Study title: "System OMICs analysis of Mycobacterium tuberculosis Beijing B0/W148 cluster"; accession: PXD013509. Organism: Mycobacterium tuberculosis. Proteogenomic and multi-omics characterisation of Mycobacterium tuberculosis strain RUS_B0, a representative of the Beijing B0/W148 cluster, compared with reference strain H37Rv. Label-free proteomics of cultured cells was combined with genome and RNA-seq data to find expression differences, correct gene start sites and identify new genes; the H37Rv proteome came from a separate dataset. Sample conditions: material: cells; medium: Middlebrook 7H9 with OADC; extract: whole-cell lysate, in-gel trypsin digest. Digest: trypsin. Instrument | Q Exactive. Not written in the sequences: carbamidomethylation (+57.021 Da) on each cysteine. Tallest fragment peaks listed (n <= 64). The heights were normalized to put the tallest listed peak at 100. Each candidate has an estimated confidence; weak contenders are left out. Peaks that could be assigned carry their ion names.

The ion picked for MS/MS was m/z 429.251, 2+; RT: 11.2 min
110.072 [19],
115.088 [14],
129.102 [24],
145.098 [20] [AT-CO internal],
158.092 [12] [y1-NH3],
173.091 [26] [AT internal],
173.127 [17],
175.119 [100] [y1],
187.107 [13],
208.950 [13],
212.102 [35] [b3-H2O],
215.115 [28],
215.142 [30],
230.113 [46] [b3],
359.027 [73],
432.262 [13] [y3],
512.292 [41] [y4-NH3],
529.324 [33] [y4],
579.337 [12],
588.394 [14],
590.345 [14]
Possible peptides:
1. GATVPTRR (0.98)
Mods: none; Backbone bonds with an ion: 4 of 7; Measured neutral mass: 856.487 Da